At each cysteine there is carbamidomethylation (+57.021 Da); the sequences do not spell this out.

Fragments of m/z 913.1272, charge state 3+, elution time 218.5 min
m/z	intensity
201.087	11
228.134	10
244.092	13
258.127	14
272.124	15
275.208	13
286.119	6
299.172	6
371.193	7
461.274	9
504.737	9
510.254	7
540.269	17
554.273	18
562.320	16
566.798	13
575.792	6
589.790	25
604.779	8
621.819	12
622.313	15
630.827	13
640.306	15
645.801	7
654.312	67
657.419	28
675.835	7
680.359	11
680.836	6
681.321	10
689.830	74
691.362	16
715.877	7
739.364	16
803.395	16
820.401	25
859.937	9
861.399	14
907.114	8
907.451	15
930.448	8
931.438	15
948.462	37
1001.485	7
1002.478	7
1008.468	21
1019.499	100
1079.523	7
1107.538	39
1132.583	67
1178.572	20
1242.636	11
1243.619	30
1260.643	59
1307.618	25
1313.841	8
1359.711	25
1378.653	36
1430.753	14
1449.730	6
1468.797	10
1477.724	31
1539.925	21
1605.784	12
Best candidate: WQNRFEFVAEAVQLAQEETGEKK 99%
Modified residues: none
Elemental formula: C122H185N33O39
Precursor mass error: +3.3 ppm
Explained intensity: 87%
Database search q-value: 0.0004
Neutral mass: 2736.360 Da
Explained peaks: 275.208 y2 | 461.274 y4 | 562.320 y5 | 691.362 y6 | 820.401 y7 | 948.462 y8 | 1019.499 y9 | 510.254 y9 2+ | 1132.583 y10 | 566.798 y10 2+ | 1260.643 y11 | 630.827 y11 2+ | 1359.711 y12 | 680.359 y12 2+ | 1430.753 y13 | 715.877 y13 2+ | 861.399 b6 | 1008.468 b7 | 504.737 b7 2+ | 1107.538 b8 | 554.273 b8 2+ | 1178.572 b9 | 589.790 b9 2+ | 1307.618 b10 | 654.312 b10 2+ | 1378.653 b11 | 689.830 b11 2+ | 1477.724 b12 | 739.364 b12 2+ | 1605.784 b13 | 803.395 b13 2+ | 859.937 b14 2+ | 930.448 y8-H2O | 931.438 y8-NH3 | 1001.485 y9-H2O | 1002.478 y9-NH3 | 1242.636 y11-H2O | 1243.619 y11-NH3 | 621.819 y11-H2O 2+ | 622.313 y11-NH3 2+ | 645.801 b10-NH3 2+ | 681.321 b11-NH3 2+ | 1079.523 b18-H2O 2+ | 1449.730 a12 | 907.114 precursor-H2O 3+ | 907.451 precursor-NH3 3+ | 201.087 internal-AE | 228.134 internal-VQ | 272.124 internal-AEA | 299.172 internal-AVQ | 371.193 internal-VAEA

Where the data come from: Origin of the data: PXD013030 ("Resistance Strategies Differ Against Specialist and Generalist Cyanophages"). Sample details: organism: Synechococcus; treatment: cyanophage infection. Enzyme used for proteolysis: trypsin. Data were collected with HCD fragmentation on Q Exactive.